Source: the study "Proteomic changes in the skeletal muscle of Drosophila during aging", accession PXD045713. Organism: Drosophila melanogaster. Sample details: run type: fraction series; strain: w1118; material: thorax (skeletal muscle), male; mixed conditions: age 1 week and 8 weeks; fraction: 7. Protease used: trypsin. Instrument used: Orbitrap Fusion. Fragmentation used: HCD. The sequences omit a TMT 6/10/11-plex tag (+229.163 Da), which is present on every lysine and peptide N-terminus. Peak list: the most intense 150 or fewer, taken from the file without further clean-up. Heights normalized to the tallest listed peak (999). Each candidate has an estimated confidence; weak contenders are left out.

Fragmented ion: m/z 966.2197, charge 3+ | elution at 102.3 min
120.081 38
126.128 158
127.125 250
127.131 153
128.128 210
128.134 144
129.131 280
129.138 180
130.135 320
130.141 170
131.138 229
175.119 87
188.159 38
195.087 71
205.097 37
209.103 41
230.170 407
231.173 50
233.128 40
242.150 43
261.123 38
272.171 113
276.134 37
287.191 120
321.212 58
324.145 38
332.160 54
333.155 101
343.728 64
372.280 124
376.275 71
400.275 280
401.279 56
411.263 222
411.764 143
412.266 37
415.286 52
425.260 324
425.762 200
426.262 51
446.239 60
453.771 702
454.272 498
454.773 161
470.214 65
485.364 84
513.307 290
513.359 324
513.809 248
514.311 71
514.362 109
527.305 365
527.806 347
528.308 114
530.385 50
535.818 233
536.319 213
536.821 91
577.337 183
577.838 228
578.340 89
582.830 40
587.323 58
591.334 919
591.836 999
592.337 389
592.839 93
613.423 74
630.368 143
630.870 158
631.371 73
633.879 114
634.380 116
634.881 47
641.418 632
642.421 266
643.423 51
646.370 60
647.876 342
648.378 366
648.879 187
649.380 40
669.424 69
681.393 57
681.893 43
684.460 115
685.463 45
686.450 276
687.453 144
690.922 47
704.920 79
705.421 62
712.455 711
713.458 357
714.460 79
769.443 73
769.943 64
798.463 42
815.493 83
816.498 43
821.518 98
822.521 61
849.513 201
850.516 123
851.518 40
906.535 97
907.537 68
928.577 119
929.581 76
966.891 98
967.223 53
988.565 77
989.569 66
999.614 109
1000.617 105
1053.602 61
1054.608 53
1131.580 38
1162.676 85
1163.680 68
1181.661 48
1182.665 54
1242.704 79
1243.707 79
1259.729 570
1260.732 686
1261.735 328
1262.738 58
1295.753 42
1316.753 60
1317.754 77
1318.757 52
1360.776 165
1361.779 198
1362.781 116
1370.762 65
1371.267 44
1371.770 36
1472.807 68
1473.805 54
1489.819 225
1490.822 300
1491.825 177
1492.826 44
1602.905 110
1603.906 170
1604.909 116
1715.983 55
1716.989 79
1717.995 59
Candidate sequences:
- GLIQAHGFQLIETPYALEGKPR (confidence 99%)
PTMs: only the fixed ones
Monoisotopic mass: 2895.6376 Da
Matched intensity: 82%
Bond coverage: 20 of 21
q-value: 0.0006
From protein: Trehalose 6-phosphate phosphatase (Tppl, Q9VM18)
Location: 166-187
Protein's organism: Drosophila melanogaster
Precursor neutral mass: 2895.637 Da
Peaks accounted for:
  591.836 b(9)++ iso1
  591.334 b(9)++
  712.455 b(5)+
  453.771 b(7)++
  1260.732 y(9)+ iso1
  641.418 b(4)+
  1259.729 y(9)+
  454.272 b(7)++ iso1
  230.170 tag ion
  592.337 b(9)++ iso2
  648.378 b(10)++ iso1
  527.305 b(8)++
  713.458 b(5)+ iso1
  527.806 b(8)++ iso1
  647.876 b(10)++
  1261.735 y(9)+ iso2
  513.359 b(3)+
  425.260 b(6)++
  130.135 tag reporter
  1490.822 y(11)+ iso1
  129.131 tag reporter
  400.275 b(2)+
  686.450 y(4)+
  642.421 b(4)+ iso1
  127.125 tag reporter
  131.138 tag reporter
  1489.819 y(11)+
  128.128 tag reporter
  849.513 b(6)+
  425.762 b(6)++ iso1
  1361.779 b(21)++
  648.879 b(10)++ iso2
  129.138 tag reporter
  1491.825 y(11)+ iso2
  1603.906 y(12)+ iso1
  130.141 tag reporter
  1360.776 y(10)+
  454.773 b(7)++ iso2
  630.870 y(9)++ iso1
  126.128 tag reporter
  127.131 tag reporter
  128.134 tag reporter
  687.453 y(4)+ iso1
  630.368 y(9)++
  372.280 a(2)+
  850.516 b(6)+ iso1
  287.191 b(1)+
  928.577 y(6)+
  1604.909 y(12)+ iso2
  684.460 a(5)+
  528.308 b(8)++ iso2
  272.171 y(2)+
  1602.905 y(12)+
  999.614 y(7)+
  514.362 b(3)+ iso1
  1000.617 y(7)+ iso1
  333.155 int(GFQ)
  821.518 a(6)+
  906.535 b(7)+
  592.839 b(9)++ iso3
  175.119 y(1)+
  1162.676 y(8)+
  485.364 a(3)+
  815.493 y(5)+
  1243.707 y(9)-NH3+ iso1
  1716.989 y(13)+ iso1
  714.460 b(5)+ iso2
  1242.704 y(9)-NH3+
  929.581 y(6)+ iso1
  613.423 a(4)+
  631.371 y(9)++ iso2
  195.087 int(HG)
  669.424 y(4)-NH3+
  1163.680 y(8)+ iso1
  907.537 b(7)+ iso1
  470.214 int(HGFQ)
  343.728 y(4)++
  822.521 a(6)+ iso1
  1053.602 b(8)+
  446.239 int(GFQL)
  1717.995 y(13)+ iso2
  1262.738 y(9)+ iso3
  401.279 b(2)+ iso1
  1715.983 y(13)+
  332.160 int(PYA)
  1182.665 b(9)+ iso1
  1054.608 b(8)+ iso1
  415.286 int(GK)
  426.262 b(6)++ iso2
  643.423 b(4)+ iso2
  231.173 tag ion iso1
  1181.661 b(9)+
  685.463 a(5)+ iso1
  1492.826 y(11)+ iso3
  816.498 y(5)+ iso1
  242.150 int(IQ)
  798.463 y(5)-NH3+
  209.103 int(AH)
  649.380 b(10)++ iso3
  233.128 int(PY-CO)
  851.518 b(6)+ iso2
  120.081 Imm-F
  261.123 int(PY)
  205.097 int(GF)
  276.134 int(FQ)